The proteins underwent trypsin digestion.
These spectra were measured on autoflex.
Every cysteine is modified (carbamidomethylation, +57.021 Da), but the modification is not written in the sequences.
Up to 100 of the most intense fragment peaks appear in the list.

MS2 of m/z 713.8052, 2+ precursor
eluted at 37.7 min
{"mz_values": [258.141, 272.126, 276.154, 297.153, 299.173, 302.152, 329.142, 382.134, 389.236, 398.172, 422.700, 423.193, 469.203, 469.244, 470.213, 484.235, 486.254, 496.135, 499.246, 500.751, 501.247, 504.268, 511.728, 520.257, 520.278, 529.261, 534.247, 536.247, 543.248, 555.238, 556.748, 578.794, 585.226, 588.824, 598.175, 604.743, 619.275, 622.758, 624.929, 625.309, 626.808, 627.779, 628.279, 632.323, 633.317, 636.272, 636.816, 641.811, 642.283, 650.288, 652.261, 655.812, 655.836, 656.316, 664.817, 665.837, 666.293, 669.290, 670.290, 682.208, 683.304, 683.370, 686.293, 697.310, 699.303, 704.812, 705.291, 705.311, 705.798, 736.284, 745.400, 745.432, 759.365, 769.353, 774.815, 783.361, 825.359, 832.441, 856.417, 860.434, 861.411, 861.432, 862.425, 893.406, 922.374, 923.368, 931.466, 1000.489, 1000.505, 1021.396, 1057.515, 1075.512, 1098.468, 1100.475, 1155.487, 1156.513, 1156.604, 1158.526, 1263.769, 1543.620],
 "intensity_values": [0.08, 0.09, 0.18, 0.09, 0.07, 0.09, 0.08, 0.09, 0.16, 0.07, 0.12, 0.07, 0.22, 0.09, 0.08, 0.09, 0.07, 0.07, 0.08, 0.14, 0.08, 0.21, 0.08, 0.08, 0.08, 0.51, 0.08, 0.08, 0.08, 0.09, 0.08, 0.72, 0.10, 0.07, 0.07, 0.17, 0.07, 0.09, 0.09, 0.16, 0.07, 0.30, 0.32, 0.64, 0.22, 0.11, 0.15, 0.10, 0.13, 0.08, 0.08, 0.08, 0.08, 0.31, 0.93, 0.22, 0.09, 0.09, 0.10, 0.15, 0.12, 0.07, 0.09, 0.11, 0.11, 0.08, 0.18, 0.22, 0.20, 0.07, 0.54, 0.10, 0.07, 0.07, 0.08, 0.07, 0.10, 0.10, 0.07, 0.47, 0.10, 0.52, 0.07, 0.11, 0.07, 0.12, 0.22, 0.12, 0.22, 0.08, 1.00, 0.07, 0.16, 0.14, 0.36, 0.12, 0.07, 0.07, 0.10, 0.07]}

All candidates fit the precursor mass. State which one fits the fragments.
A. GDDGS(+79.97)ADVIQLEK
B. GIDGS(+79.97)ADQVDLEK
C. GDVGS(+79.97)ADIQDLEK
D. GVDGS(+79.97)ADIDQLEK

Result: C, GDVGS(+79.97)ADIQDLEK. Matched b and y ion counts: 3 for A, 4 for B, 15 for C and 12 for D.

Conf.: 0.99
Assignments: 258.14 y2-H2O, 272.13 b3, 276.15 y2, 329.14 b4, 389.24 y3, 398.17 b5-H3PO4, 469.20 b6-H3PO4, 486.25 y4-H2O, 496.14 b5, 500.75 y9-H3PO4 2+, 504.27 y4, 529.26 y10-H3PO4 2+, 578.79 y11-H3PO4 2+, 619.28 y11-NH3 2+, 627.78 y11 2+, 628.28 y11 2+ isotope, 632.32 y5, 664.82 parent-H3PO4 2+, 682.21 b7, 697.31 b8-H3PO4, 704.81 parent-H2O 2+, 705.29 parent-NH3 2+, 705.80 parent-NH3 2+ isotope, 745.40 y6, 825.36 b9-H3PO4, 860.43 y7, 861.43 y7 isotope, 923.37 b9, 931.47 y8, 1000.49 y9-H3PO4, 1057.52 y10-H3PO4, 1098.47 y9, 1155.49 y10, 1156.60 y11-H3PO4